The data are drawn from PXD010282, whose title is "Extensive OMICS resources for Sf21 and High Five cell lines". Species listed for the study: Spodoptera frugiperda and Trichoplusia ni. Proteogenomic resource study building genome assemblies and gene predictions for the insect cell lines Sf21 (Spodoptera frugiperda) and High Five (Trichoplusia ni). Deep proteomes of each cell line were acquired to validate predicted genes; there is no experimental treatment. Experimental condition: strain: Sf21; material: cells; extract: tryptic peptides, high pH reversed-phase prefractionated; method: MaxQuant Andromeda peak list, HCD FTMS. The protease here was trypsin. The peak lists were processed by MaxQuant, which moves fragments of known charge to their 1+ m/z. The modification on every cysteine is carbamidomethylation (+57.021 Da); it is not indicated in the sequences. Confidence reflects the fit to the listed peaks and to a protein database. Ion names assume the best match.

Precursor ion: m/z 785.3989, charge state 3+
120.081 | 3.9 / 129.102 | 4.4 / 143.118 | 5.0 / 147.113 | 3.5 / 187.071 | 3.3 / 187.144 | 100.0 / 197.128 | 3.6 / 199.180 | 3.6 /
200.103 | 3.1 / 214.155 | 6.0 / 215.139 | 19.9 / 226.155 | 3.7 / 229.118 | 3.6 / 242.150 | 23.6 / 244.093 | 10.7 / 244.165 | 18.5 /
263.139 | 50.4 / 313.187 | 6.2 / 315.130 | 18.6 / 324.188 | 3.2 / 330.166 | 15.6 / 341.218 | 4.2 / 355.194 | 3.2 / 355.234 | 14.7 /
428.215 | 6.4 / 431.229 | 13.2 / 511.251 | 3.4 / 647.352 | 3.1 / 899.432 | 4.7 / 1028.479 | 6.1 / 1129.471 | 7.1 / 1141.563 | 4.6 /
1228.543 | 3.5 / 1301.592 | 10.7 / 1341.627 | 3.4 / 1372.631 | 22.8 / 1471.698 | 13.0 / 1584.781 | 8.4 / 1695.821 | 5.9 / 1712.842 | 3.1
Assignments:
120.081  imm. F
129.102  y(1)-H2O
147.113  y(1)
187.071  internal-DA
187.144  a(2)
197.128  b(2)-H2O
200.103  internal-AGA
214.155  internal-IQ-CO
215.139  b(2)
226.155  y(2)-H2O
229.118  internal-LD
242.150  internal-IQ
244.093  internal-DAG
244.165  y(2)
313.187  internal-AIQ
315.130  internal-DAGA
330.166  b(3)
341.218  internal-QLV
355.194  y(3)-NH3
355.234  internal-IQL
511.251  b(6)-H2O
647.352  y(5)
899.432  y(7)
1028.479  y(8)
1141.563  y(9)
1301.592  y(10)
1372.631  y(11)
1471.698  y(12)
1584.781  y(13)
1695.821  y(14)-NH3
1712.842  y(14)
What it could be:
* TLDAGAIQLVACIEDHQFQPK (prob. 99%)
Calculated mass: 2353.1736 Da
Share of listed intensity explained: 79%
Protein's organism: Spodoptera frugiperda
Residues the ladder does not order: T1-L2, A4-I7, D15-H16, Q17-Q19